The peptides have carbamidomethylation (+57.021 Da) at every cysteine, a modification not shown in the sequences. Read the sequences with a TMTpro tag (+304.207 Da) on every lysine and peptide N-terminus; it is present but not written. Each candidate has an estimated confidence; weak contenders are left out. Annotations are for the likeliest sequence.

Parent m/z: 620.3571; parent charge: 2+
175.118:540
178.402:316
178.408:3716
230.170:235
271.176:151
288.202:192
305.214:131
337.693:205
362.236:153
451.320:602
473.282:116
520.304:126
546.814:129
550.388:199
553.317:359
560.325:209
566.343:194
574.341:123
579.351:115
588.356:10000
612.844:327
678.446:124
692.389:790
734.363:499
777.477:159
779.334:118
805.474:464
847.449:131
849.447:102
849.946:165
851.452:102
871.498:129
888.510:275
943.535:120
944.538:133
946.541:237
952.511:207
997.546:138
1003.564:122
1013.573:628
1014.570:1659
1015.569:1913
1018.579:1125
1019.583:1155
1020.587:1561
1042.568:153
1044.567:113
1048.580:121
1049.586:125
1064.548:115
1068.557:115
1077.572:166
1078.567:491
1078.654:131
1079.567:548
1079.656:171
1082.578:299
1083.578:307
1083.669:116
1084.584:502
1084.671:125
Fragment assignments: 175.118: y1 | 288.202: y2 | 362.236: b1 | 520.304: b3 | 692.389: b5 | 805.474: b6 | 952.511: b7 | 271.176: y2-NH3 | 888.510: b7-CH4SO | 777.477: a6 | 588.356: precursor-CH4SO++ | 305.214: whole tag
Call: GSATALM(+15.99)IR
Confidence: 0.80
Runners-up: another sequence or form 0.20
Measured neutral mass: 1238.700 Da

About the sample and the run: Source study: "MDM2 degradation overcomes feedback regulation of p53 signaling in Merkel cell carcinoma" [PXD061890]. Sample: Homo sapiens. Cleaved with trypsin. The instrument was Orbitrap Fusion Lumos, and the fragmentation method was HCD.